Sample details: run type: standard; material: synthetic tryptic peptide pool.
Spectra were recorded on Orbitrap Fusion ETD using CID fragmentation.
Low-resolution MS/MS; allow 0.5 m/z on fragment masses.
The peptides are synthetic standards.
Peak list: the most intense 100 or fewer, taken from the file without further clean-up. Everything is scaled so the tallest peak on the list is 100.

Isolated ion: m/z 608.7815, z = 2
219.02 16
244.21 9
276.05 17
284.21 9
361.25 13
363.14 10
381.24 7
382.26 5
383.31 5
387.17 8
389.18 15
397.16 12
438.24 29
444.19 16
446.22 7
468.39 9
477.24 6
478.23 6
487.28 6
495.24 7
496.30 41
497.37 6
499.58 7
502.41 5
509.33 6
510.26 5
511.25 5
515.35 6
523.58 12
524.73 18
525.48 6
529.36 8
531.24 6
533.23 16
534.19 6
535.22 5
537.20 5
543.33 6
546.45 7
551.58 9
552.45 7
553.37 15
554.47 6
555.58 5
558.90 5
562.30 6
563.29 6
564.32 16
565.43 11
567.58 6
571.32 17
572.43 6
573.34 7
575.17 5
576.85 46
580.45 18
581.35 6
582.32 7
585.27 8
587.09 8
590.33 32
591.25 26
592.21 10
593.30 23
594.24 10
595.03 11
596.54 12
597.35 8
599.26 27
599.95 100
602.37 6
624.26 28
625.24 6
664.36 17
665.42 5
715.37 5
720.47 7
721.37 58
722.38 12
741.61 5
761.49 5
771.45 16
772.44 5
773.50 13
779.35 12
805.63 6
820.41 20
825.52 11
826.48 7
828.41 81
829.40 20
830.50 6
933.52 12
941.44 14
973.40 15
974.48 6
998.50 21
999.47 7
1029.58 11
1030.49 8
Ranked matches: {"M(+15.99)AGLGFWGHPAG": 0.99}
Modifications: oxidation on M1; Theoretical neutral mass: 1215.5495 Da; Matched intensity: 37%; Cleavages seen: 8 of 11; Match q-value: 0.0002; Peptide ends: one end was not made by the enzyme; Residues the ladder does not order: M1-A2, P10-G12
Labelled peaks:
- b2, 219.02
- y3, 244.21
- b3, 276.05
- a4, 361.25
- y4-H2O, 363.14
- y4, 381.24
- b4, 389.18
- y5, 438.24
- b5, 446.22
- b6, 593.30
- b6+i, 594.24
- precursor-H2O(2+), 599.95
- y6, 624.26
- y6+i, 625.24
- y7, 771.45
- y7+i, 772.44
- b7, 779.35
- y8, 828.41
- y8+i, 829.40
- y9, 941.44
- b9, 973.40
- b9+i, 974.48
- y10, 998.50
- y10+i, 999.47